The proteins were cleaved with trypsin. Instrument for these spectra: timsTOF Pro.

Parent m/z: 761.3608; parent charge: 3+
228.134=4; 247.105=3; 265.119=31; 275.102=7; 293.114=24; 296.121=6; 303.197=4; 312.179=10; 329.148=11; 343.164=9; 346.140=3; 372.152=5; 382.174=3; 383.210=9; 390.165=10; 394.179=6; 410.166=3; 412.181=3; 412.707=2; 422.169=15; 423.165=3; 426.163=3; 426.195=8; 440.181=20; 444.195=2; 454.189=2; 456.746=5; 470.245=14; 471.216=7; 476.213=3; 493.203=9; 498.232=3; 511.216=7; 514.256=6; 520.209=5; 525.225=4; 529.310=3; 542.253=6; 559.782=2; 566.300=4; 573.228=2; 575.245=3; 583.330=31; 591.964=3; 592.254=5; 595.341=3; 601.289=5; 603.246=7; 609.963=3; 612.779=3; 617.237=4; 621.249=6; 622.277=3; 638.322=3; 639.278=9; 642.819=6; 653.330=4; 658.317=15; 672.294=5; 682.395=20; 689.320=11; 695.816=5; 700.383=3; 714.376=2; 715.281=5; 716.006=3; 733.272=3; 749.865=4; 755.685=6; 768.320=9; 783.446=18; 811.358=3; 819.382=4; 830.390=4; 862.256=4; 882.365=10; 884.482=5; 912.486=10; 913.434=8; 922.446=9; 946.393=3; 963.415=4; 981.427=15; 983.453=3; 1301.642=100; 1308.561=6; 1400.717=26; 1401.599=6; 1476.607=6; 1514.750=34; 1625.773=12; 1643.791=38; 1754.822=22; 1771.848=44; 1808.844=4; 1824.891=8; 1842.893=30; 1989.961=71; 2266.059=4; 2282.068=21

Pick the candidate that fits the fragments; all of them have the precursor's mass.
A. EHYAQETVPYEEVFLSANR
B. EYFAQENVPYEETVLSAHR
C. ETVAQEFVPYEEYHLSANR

Candidate B, EYFAQENVPYEETVLSAHR.

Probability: 99%
Fragment annotation:
mz,ion
1301.642,y11
1989.961,y17
1771.848,y15
1643.791,y14
1514.750,y13
583.330,y5
265.119,a2
1842.893,y16
1400.717,y12
293.114,b2
1754.822,y15-NH3
2282.068,precursor
682.395,y6
440.181,b3
783.446,y7
422.169,b3-H2O
981.427,b8
470.245,y4
1625.773,y14-H2O
390.165,internal PYE
312.179,y2
912.486,y8
882.365,b7
383.210,y3
768.320,b6
493.203,b4-H2O
639.278,b5
1824.891,y16-H2O
913.434,y16-NH3^2
275.102,b2-H2O
511.216,b4
471.216,internal QENV
755.685,precursor-NH3^3
642.819,y11-NH3^2
456.746,y8^2
372.152,internal QEN
963.415,b8-H2O
566.300,y5-NH3
476.213,internal FAQE
412.181,a3
382.174,internal YFA